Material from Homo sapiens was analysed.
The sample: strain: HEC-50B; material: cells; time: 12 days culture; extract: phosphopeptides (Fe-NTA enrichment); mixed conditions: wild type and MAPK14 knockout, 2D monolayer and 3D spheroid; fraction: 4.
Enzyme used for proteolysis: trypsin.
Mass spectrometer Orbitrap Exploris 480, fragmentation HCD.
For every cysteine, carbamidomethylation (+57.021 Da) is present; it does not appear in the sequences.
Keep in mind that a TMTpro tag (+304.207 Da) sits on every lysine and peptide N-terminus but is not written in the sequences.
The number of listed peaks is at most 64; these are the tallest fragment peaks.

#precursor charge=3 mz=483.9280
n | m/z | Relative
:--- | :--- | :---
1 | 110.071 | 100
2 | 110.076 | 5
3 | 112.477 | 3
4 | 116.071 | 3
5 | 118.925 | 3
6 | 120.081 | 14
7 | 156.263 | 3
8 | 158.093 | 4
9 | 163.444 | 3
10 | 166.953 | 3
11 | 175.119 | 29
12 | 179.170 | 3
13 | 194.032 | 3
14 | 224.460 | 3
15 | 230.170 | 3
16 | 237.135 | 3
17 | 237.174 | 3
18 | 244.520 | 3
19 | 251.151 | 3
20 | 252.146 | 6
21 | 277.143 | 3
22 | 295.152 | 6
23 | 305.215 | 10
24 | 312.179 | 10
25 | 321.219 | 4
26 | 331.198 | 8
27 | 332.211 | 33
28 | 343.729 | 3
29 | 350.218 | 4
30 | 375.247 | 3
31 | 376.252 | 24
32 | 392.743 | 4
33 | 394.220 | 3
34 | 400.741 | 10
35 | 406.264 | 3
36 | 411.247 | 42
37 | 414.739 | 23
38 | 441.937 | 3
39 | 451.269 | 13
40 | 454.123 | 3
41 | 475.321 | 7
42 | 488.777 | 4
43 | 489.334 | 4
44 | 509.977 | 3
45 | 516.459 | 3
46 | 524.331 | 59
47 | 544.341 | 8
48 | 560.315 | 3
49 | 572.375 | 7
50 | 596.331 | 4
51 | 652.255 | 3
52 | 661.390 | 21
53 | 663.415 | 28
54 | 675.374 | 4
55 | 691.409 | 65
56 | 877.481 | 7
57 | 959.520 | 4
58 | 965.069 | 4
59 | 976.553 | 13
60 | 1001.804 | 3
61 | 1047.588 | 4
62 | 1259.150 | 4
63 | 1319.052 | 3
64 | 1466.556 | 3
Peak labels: 175.119 is y1 +R, 312.179 is y2 +H, 411.247 is y3 +V, 524.331 is y4 +L, 661.390 is y5 +H, 331.198 is y5(2+), 376.252 is b1 +A, 475.321 is b2 +V, 158.093 is y1-NH3, 295.152 is y2-NH3, 394.220 is y3-NH3, 877.481 is y7-H3PO4, 976.553 is y8-H3PO4, 488.777 is y8-H3PO4(2+), 544.341 is b3-H3PO4, 691.409 is b4-H3PO4, 414.739 is b5-H3PO4(2+), 451.269 is p-H3PO4(3+), 237.135 is internal-VH, 251.151 is internal-HL, 350.218 is internal-HLV, 110.071 is Imm-H, 120.081 is Imm-F, 305.215 is intact tag
Interpretation: AVS(ph)FHLVHR (near certain, 99%)
Formula: C57[13C]7H102N17[15N]2O17P
Precursor error: +0.5 ppm
Backbone bonds with an ion: 7 of 8
Protein: Protein LTV1 homolog (LTV1, Q96GA3)
Residues: 15-23
Protein's organism: Homo sapiens
Stretches of unproven order: S3-F4